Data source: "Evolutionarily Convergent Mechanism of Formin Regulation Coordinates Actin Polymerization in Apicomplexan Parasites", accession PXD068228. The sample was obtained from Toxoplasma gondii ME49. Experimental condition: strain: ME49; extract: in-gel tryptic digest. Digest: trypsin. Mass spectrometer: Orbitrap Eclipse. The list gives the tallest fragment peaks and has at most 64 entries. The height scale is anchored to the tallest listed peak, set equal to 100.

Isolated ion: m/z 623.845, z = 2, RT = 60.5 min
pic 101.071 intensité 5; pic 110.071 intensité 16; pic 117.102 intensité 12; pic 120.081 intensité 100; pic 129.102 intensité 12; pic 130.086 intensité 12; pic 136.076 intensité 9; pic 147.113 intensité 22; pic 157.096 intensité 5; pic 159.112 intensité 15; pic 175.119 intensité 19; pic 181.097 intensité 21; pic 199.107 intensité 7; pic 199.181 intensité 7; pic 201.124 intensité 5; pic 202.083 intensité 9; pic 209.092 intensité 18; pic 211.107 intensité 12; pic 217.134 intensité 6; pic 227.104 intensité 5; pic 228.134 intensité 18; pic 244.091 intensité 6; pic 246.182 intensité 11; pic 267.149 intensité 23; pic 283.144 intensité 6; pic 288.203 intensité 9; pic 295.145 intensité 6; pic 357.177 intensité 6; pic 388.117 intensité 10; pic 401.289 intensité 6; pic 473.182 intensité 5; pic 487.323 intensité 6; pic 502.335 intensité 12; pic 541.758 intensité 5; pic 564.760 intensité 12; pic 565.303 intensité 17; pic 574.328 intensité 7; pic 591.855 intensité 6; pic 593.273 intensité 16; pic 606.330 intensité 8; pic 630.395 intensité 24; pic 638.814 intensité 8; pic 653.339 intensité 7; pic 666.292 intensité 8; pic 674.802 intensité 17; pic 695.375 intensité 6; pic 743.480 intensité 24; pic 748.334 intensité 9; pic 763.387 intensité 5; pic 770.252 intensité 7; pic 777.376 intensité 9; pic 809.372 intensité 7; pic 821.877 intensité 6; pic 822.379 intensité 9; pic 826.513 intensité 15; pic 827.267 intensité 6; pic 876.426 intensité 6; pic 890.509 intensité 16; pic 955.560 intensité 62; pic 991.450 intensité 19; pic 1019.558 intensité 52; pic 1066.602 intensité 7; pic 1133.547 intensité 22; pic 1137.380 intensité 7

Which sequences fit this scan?
VQEM(ox)LQTLLR
Confidence: very strong

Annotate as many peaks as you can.
- Imm-Q, 101.071
- y1+, 175.119
- b2-NH3+, 211.107
- b2+, 228.134
- y2+, 288.203
- b3+, 357.177
- y3+, 401.289
- y4+, 502.335
- y9-H2O++, 565.303
- y5+, 630.395
- y6+, 743.480
- y7-CH4SO+, 826.513
- y7+, 890.509
- y8-CH4SO+, 955.560
- y8+, 1019.558

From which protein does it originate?
Noc2p family protein (TGME49_260320, S8F1C8), residues 566 to 575.

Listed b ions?
b2 and b3.

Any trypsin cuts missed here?
None present.

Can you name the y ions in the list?
y1, y2, y3, y4, y5, y6, y7 and y8.